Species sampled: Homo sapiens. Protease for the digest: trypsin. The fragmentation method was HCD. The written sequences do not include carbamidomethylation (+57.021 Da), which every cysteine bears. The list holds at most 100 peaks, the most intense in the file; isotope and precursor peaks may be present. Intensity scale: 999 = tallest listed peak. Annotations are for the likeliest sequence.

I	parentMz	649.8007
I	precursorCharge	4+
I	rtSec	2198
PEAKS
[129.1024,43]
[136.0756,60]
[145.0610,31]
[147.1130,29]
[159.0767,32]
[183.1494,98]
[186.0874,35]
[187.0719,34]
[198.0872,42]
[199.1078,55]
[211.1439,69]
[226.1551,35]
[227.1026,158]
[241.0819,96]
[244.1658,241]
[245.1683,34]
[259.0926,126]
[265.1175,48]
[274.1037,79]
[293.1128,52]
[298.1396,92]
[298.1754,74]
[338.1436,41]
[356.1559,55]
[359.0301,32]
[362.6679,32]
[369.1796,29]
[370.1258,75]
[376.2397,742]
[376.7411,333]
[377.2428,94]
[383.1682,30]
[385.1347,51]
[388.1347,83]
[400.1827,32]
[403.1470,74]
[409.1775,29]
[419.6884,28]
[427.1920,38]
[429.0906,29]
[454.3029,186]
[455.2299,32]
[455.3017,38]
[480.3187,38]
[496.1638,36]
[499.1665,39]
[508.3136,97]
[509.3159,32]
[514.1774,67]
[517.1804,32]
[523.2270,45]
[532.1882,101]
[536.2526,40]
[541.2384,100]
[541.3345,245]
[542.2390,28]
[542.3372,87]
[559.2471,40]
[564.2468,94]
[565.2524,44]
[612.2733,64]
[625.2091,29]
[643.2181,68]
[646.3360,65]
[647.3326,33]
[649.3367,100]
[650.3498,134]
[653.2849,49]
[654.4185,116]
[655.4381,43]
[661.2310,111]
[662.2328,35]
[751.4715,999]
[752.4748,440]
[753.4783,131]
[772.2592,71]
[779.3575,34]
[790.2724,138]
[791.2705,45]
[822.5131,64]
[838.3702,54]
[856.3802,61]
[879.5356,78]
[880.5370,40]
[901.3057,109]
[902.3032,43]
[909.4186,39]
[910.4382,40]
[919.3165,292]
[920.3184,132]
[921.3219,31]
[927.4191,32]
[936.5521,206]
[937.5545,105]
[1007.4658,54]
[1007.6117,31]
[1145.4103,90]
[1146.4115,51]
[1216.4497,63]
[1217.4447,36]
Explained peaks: 147.1130 is y1 +K, 244.1658 is y2 +P, 454.3029 is y4 +PL, 541.3345 is y5 +S, 654.4185 is y6 +L, 751.4715 is y7 +P, 376.2397 is y7^2, 822.5131 is y8 +A, 879.5356 is y9 +G, 936.5521 is y10 +G, 145.0610 is b2 +SG, 274.1037 is b3 +E, 403.1470 is b4 +E, 532.1882 is b5 +E, 661.2310 is b6 +E, 790.2724 is b7 +E, 919.3165 is b8 +E, 1145.4103 is b10 +PE, 1216.4497 is b11 +A, 129.1024 is y1-H2O, 226.1551 is y2-H2O, 385.1347 is b4-H2O, 514.1774 is b5-H2O, 643.2181 is b6-H2O, 772.2592 is b7-H2O, 901.3057 is b8-H2O, 159.0767 is internal GT, 183.1494 is internal PL-CO, 186.0874 is internal AGG, 187.0719 is internal GE, 199.1078 is internal EP-CO, 211.1439 is internal PL, 227.1026 is internal EP, 241.0819 is internal EE-H2O, 259.0926 is internal EE, 298.1396 is internal PEA, 298.1754 is internal PLS, 369.1796 is internal PEAA, 370.1258 is internal EEE-H2O, 388.1347 is internal EEE, 508.3136 is internal PLSPL, 517.1804 is internal EEEE, 245.1683 is y2 isotope, 376.7411 is y7^2 isotope, 377.2428 is y7^2 2nd isotope, 455.3017 is y4 isotope, 509.3159 is internal PLSPL isotope, 542.3372 is y5 isotope, 662.2328 is b6 isotope, 752.4748 is y7 isotope, 753.4783 is y7 2nd isotope, 791.2705 is b7 isotope, 880.5370 is y9 isotope, 902.3032 is b8-H2O isotope, 920.3184 is b8 isotope, 921.3219 is b8 2nd isotope, 937.5545 is y10 isotope, 1146.4115 is b10 isotope, 1217.4447 is b11 isotope
Top candidate: SGEEEEEEPEAAGTGSAGGAPLSPLPK
Confidence: 0.99
Modified residues: none
Formula: C108H170N28O46
Calculated monoisotopic mass: 2595.1824 Da
Precursor mass error: -3.3 ppm
Matched intensity: 79%
Bonds covered: 18 of 26
Organism: Homo sapiens